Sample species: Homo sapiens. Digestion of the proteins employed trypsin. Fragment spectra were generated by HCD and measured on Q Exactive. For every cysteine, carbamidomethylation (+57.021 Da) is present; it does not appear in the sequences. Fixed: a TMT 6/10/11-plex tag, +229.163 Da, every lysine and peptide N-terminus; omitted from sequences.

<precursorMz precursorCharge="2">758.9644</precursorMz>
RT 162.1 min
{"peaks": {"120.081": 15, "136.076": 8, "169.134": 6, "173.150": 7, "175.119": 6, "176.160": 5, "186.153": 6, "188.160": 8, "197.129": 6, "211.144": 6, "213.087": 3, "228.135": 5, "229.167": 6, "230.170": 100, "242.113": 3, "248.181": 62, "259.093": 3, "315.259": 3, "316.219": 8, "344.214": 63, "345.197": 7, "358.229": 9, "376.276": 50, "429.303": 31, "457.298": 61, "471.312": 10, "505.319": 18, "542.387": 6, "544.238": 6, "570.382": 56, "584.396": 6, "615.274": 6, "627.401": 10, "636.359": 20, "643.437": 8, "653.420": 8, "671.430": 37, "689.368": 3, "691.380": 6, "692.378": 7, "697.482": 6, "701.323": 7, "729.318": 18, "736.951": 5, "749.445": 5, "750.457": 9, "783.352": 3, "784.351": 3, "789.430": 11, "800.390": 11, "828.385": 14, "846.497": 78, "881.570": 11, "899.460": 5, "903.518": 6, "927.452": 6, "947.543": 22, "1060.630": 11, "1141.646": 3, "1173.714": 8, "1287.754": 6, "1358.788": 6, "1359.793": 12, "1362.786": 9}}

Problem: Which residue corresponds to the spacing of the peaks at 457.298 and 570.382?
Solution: A difference of 113.084 is observed; it matches leucine or isoleucine (L/I), residue mass 113.084.

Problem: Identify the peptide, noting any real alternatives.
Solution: NLLTPLMEK
Confidence: 99%

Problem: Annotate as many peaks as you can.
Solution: 211.144: PL internal; 230.170: tag ion; 316.219: a1; 344.214: b1; 376.276: y1; 429.303: a2; 457.298: b2; 505.319: y2; 542.387: a3; 570.382: b3; 636.359: y3; 643.437: a4; 653.420: b4-H2O; 671.430: b4; 749.445: y4; 750.457: parent-NH3^2+; 846.497: y5; 881.570: b6; 947.543: y6; 1060.630: y7; 1141.646: b8; 1173.714: y8

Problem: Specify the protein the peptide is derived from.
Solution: Exportin-T (XPOT, O43592), residues 619 to 627.

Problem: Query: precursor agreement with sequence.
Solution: +2.8 ppm, based on a calculated m/z of 758.9623.

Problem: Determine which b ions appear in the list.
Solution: b1, b2, b3, b4, b6 and b8.